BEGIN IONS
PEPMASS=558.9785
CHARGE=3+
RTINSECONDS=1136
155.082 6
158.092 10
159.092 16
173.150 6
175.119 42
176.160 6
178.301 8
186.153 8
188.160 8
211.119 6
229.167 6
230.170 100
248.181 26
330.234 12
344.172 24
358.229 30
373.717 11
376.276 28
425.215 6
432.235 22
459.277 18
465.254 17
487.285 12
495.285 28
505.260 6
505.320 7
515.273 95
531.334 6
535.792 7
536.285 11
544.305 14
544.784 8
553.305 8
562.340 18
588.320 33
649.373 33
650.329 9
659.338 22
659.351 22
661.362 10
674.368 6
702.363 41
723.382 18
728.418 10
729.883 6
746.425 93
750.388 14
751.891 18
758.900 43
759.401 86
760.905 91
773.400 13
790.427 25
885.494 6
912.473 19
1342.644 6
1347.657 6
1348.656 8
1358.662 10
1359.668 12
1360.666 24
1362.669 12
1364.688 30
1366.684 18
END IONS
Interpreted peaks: whole tag (230.170), a1 (330.234), b1 (358.229), y5 2+ (373.717), y1 (376.276), b2 (459.277), b6 2+ (465.254), y7 2+ (487.285), y2 (505.320), y8-NH3 2+ (535.792), y8 2+ (544.305), precursor-NH3 3+ (553.305), y3 (562.340), b3 (588.320), y4 (649.373), b10 2+ (650.329), y10 2+ (659.351), a4 (674.368), b4 (702.363), y5-H2O (728.418), y5 (746.425), b5 (773.400), y6-NH3 (885.494), b6-NH3 (912.473)
Suggested sequence: (+229.16)-QTENARPSGEK(+229.16) - 99%
Error: +2.0 ppm
Intensity explained: 41%
Backbone bonds with an ion: 10 of 10
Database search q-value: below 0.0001
Taxon: Mus musculus

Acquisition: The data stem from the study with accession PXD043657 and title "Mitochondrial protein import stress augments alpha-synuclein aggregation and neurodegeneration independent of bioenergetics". In terms of species, the sample is from Mus musculus. Triton X-100 insoluble spinal cord fraction, EasyPep trypsin/Lys-C digestion, TMT labelling, pooled, high-pH reversed-phase fractionation into 8 fractions, 135 min nanoLC gradient, Orbitrap Fusion Lumos, MS2 at 50k resolution. Sample conditions: material: spinal cord, Triton X-100 insoluble fraction; extract: 0.5% Triton X-100 insoluble fraction. Cleaved with trypsin. The data come from Orbitrap Fusion Lumos.